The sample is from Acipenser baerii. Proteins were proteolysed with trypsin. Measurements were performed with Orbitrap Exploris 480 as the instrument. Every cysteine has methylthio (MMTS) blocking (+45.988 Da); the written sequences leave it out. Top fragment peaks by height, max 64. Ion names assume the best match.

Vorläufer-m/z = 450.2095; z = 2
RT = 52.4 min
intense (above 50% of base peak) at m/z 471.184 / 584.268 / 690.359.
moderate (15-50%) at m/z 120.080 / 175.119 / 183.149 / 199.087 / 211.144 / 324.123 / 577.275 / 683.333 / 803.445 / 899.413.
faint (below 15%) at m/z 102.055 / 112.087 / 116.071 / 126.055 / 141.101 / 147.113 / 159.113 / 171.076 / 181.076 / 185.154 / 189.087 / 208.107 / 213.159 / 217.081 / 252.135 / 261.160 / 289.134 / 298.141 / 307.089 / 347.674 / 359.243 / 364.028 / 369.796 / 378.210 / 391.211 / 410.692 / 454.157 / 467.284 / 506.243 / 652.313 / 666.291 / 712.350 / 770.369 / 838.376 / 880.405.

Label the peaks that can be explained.
175.119: y1 +R
471.184: y3 +FC
584.268: y4 +L
683.333: y5 +V
770.369: y6 +S
217.081: b2 +ES
307.089: y2-NH3
454.157: y3-NH3
298.141: b3-H2O
102.055: a1
189.087: a2
899.413: p
213.159: internal VL
261.160: internal LF
112.087: immonium R-NH3
120.080: immonium F

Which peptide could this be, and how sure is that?
ESVLFCR (prob. 99%)